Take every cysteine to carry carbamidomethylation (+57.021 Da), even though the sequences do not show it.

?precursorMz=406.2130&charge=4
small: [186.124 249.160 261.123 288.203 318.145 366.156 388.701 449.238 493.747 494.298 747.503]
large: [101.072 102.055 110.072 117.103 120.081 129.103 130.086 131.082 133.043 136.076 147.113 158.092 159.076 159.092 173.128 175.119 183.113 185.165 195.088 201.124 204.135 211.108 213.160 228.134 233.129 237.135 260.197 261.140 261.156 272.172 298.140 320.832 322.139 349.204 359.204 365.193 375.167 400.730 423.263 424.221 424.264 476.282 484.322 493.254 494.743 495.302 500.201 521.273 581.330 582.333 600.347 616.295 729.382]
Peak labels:
  101.072 Imm-Q
  110.072 Imm-H
  129.103 y1-H2O
  130.086 y1-NH3
  131.082 y3^2
  133.043 Imm-C(cam)
  136.076 Imm-Y
  147.113 y1
  185.165 a2
  186.124 y2-H2O
  204.135 y2
  213.160 b2
  261.140 y5^2
  261.156 y3
  318.145 internal PYG
  365.193 b7^2
  375.167 internal PYGG
  424.221 y4
  494.743 b9^2
  521.273 y5
  729.382 b7
Peptide: LVQGHGHVCLPYGGK - firm
Elemental formula: C72H112N22O19S | Precursor error: +2.1 ppm | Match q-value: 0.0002 | Precursor neutral mass: 1620.823 Da

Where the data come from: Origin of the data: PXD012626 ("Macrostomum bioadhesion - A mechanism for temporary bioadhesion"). The sample was obtained from Macrostomum lignano. The sample: strain: DV1; material: tail tissue; extract: deglycosylated. The proteins had been digested by trypsin. The instrument in this experiment was Q Exactive; ions were fragmented by HCD.